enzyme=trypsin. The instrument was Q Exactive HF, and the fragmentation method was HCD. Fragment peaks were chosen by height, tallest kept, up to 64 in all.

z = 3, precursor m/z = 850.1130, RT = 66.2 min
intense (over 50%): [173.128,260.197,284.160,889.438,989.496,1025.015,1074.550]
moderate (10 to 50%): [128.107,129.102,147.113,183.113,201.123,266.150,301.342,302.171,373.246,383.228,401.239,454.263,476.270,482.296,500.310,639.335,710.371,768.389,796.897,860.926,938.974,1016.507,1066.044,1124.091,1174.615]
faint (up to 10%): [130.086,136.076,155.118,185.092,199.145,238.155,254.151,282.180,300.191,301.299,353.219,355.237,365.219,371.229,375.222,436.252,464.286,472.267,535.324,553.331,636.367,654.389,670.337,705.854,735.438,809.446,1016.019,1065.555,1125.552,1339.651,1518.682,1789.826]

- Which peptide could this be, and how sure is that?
  VTTVVATVGQGPERSQEVAYTDIK [very high, 99%]

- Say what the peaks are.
  129.102  y1-H2O
130.086  y1-NH3
136.076  immonium Y
147.113  y1
173.128  a2
183.113  b2-H2O
199.145  internal VV
201.123  b2
260.197  y2
282.180  internal TVV-H2O
284.160  b3-H2O
300.191  internal TVV
302.171  b3
371.229  internal TVVA
373.246  a4
375.222  y3
383.228  b4-H2O
401.239  b4
476.270  y4
482.296  b5-H2O
500.310  b5
553.331  b6-H2O
639.335  y5
710.371  y6
768.389  y13++
796.897  y14++
809.446  y7
860.926  y15++
889.438  y16++
938.974  y17++
989.496  y18++
1016.019  y19-H2O++
1016.507  y19-NH3++
1025.015  y19++
1066.044  y20-NH3++
1074.550  y20++
1124.091  y21++
1174.615  y22++

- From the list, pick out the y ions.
  y1, y2, y3, y4, y5, y6, y7, y13, y14, y15, y16, y17, y18, y19, y20, y21 and y22.

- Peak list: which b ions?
  b2, b3, b4 and b5.

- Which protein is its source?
  Glycogen synthase kinase-3 alpha (Gsk3a, Q2NL51), residues 100 to 123.

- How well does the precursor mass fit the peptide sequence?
  Theoretical m/z 850.1133; mass error -0.3 ppm.